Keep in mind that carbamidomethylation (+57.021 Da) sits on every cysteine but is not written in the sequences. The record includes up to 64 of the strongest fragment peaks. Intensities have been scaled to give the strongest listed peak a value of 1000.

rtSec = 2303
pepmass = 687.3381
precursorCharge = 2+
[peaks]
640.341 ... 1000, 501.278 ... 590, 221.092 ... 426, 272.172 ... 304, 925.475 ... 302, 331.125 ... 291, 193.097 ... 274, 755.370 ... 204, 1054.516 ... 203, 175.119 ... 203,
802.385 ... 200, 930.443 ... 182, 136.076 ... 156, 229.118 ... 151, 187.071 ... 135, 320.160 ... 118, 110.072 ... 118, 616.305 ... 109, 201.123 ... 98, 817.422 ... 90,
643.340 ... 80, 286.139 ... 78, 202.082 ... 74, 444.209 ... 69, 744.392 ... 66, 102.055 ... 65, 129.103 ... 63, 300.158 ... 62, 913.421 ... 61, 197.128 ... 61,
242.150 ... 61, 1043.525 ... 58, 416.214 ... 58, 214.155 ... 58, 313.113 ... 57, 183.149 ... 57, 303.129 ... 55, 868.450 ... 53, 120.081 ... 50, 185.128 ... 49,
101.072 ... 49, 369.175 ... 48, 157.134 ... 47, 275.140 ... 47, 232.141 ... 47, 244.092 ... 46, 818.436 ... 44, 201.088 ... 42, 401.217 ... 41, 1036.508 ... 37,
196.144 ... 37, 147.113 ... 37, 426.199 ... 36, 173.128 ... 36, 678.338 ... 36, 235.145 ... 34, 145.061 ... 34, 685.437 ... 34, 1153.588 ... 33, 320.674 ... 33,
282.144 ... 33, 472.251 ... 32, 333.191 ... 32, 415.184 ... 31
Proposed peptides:
1. GYVEGLDPAAEPR (prob. 99%)
Modifications: none
Monoisotopic mass: 1372.6623 Da
Bond coverage: 10 of 12
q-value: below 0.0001
Source protein: PD-(D/E)XK endonuclease-like domain-containing protein (FRAAL6067, Q0RCY3)
Stretches of unproven order: G1-Y2, P8-A9
Marked peaks: immonium E 102.055, immonium Y 136.076, y1 175.119, internal-EG 187.071, a2 193.097, internal-AE 201.088, internal-VE-CO 201.123, b2 221.092, internal-VE 229.118, y2 272.172, internal-EGL-H2O 282.144, internal-VEG 286.139, internal-EGL 300.158, b3 320.160, y6(2+) 320.674, internal-PAAE 369.175, y3 401.217, internal-EGLD 415.184, y4 472.251, y6 640.341, p-H2O(2+) 678.338, y7 755.370, y8 868.450, y9 925.475, y10-H2O 1036.508, y10 1054.516, y11 1153.588

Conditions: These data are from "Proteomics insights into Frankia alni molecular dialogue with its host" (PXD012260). Sample origin: Frankia alni ACN14a. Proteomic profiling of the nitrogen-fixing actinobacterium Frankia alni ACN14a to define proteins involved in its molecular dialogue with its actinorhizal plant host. The sample: strain: ACN14a. For digestion, trypsin was used. Recorded on Q Exactive.